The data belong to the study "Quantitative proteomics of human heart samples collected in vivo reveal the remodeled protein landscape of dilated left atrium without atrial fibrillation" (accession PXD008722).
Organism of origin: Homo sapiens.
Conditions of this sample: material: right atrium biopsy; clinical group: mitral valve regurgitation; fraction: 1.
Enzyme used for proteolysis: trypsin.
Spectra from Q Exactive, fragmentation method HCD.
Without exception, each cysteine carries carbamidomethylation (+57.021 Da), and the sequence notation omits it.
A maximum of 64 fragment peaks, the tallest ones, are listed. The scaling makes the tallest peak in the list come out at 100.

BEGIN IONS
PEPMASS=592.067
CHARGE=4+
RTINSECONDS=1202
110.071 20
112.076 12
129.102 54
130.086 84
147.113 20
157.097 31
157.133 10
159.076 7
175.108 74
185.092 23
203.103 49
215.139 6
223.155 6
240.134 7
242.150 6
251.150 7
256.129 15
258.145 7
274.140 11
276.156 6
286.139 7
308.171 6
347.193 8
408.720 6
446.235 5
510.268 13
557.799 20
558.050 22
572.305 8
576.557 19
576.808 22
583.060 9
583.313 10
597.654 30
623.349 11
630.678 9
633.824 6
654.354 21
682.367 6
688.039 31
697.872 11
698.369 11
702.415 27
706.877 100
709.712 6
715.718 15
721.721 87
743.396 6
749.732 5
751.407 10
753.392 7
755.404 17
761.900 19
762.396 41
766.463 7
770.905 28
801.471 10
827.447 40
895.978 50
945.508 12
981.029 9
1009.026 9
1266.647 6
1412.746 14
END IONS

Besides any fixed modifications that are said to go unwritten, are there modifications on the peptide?
No modification to report.

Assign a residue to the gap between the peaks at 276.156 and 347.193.
Gap: 71.037 | Match: alanine (A) | Residue mass: 71.037

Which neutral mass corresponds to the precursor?
2364.239 Da. Working: subtract the proton mass 1.00728 from the m/z, then multiply by 4.

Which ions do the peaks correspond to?
y1 +K = 147.113, y2 +E = 276.156, y3 +A = 347.193, y12 = 1412.746, y12(2+) = 706.877, y13(2+) +Q = 770.905, y14(2+) +I = 827.447, y15(2+) +H = 895.978, y15(3+) = 597.654, y17(2+) +AV = 981.029, y17(3+) = 654.354, y18(3+) +T = 688.039, y19(3+) +T = 721.721, y20(3+) +T = 755.404, b2 +TT = 203.103, b17(2+) = 945.508, b17(3+) = 630.678, y1-18 = 129.102, y1-17 = 130.086, y2-18 = 258.145, y6-17 = 743.396, y12-18(2+) = 697.872, y12-17(2+) = 698.369, y13-18(2+) = 761.900, y13-17(2+) = 762.396, b2-18 = 185.092, b3-18 = 286.139, a2 = 175.108, internal HI-28 = 223.155, internal IQ = 242.150, internal HI = 251.150, internal TTA-18 = 256.129, internal TTA = 274.140, internal AVH = 308.171, imm(H) = 110.071

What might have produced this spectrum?
TTTTAVHIQPAQEQVRKEAEK (prob. 0.99)